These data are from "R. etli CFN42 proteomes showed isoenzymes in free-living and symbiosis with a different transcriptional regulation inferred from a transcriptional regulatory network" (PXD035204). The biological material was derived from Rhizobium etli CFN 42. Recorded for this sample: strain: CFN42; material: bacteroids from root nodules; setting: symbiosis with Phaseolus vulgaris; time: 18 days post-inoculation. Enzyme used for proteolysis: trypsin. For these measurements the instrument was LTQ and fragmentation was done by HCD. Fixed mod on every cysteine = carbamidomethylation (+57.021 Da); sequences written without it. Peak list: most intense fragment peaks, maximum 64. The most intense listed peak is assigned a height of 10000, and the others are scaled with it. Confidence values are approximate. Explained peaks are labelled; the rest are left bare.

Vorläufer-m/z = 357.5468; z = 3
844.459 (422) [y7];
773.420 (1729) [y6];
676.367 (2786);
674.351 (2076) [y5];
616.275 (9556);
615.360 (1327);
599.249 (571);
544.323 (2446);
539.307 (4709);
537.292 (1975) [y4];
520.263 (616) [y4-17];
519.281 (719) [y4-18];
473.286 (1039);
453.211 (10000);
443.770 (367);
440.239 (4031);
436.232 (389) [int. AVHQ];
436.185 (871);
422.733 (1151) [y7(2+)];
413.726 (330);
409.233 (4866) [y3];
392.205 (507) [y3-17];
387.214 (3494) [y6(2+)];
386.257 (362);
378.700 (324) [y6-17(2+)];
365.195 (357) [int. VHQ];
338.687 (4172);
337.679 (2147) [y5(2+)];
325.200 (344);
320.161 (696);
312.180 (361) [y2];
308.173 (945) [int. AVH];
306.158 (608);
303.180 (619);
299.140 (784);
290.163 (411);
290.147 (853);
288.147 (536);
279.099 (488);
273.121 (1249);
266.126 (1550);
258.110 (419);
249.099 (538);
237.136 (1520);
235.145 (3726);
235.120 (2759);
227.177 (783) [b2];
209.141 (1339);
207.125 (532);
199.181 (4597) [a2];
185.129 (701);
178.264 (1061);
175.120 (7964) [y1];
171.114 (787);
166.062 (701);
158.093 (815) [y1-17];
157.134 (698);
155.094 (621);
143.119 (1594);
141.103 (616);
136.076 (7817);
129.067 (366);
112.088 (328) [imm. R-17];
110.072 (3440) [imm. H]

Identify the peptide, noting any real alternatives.
IIAVHQPHR, fairly confident, 90%

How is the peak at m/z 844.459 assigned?
The ion observed at m/z 844.459 is y7. It represents the last 7 residues (AVHQPHR), charge 1+.